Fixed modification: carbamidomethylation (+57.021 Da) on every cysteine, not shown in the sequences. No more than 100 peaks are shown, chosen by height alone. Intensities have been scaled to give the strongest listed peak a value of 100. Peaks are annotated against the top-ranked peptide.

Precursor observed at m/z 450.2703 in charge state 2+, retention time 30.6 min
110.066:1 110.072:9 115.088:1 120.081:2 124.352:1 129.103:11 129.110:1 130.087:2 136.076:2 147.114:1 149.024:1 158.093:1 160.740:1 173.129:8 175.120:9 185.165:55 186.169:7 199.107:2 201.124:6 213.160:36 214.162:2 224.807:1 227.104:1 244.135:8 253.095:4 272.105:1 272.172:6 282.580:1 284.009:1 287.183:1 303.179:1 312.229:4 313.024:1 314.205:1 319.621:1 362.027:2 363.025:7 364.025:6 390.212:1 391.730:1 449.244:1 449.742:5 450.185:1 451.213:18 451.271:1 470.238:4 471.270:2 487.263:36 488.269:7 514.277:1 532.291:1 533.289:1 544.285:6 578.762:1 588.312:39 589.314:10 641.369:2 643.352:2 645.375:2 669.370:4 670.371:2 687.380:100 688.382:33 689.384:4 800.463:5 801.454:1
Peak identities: 175.120 (y1), 303.179 (y2), 390.212 (y3), 487.263 (y4), 244.135 (y4 2+), 588.312 (y5), 687.380 (y6), 800.463 (y7), 213.160 (b2), 312.229 (b3), 158.093 (y1-NH3), 470.238 (y4-NH3), 669.370 (y6-H2O), 391.730 (y7-H2O 2+), 185.165 (a2), 173.129 (int. VT-CO), 199.107 (int. TP), 201.124 (int. VT), 314.205 (int. IVT), 186.169 (a2 13C), 214.162 (b2 13C), 488.269 (y4 13C), 589.314 (y5 13C), 670.371 (y6-H2O 13C), 688.382 (y6 13C), 689.384 (y6 13C2)
ID: VIVTPSQR, probability 0.99
Mods: none
Formula: C39H70N12O12
Calculated monoisotopic mass: 898.5236 Da
Error: +2.7 ppm
Intensity explained: 78%
Backbone bonds with an ion: 7 of 7
Source protein: Phosphoenolpyruvate carboxykinase [GTP], mitochondrial (PCK2, Q16822)
Position in protein: 110-117
Order not fixed by the main ion series: none

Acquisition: Material from Homo sapiens was analysed. Peptides were fragmented with HCD.